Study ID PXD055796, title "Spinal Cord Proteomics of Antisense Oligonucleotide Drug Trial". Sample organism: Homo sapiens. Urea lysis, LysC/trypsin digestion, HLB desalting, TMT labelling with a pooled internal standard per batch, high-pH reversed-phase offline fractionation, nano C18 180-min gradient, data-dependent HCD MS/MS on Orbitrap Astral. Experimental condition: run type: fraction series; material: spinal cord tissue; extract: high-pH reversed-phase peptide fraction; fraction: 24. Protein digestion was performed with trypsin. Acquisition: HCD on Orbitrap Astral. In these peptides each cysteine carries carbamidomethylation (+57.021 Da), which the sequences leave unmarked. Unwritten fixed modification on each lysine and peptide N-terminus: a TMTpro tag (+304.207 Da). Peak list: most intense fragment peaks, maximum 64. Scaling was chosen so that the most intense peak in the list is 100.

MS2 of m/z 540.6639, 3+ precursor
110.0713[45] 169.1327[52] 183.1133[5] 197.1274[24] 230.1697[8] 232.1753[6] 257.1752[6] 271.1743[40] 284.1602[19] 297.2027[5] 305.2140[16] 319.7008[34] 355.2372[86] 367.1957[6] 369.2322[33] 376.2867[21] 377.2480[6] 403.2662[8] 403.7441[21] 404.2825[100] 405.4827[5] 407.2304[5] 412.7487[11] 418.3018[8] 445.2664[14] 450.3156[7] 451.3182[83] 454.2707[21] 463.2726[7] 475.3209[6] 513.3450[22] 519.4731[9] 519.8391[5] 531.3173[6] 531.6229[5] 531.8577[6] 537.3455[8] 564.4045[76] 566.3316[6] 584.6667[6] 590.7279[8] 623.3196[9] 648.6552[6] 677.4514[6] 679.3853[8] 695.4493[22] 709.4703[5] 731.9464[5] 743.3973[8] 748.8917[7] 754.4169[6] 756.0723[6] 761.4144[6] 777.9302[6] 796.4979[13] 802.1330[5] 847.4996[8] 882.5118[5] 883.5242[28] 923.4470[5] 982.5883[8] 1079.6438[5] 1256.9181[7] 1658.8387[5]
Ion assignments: 404.2825: b1; 451.3182: y1; 564.4045: y2; 169.1327: internal PV-28; 110.0713: H immonium; 271.1743: b2^2; 319.7008: b3^2; 369.2322: b4^2; 883.5242: y5; 197.1274: internal PV; 513.3450: a2; 695.4493: y3; 403.7441: b5-18^2; 454.2707: b6-18^2; 376.2867: a1; 284.1602: internal PVS; 305.2140: whole tag; 796.4979: y4; 412.7487: b5^2; 982.5883: y6; 463.2726: b6^2; 531.3173: y7-18^2; 1079.6438: y7
Best candidate: VHPVSTMIK [0.99]
Modified residues: only the fixed ones
Chemical formula: C61[13C]14H128N14[15N]4O18S
Calculated mass: 1618.9726 Da
Intensity explained: 67%
Bonds covered: 8 of 8
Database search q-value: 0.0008
Organism: Homo sapiens
Measured neutral mass: 1618.970 Da
Residues whose order the peaks leave open: none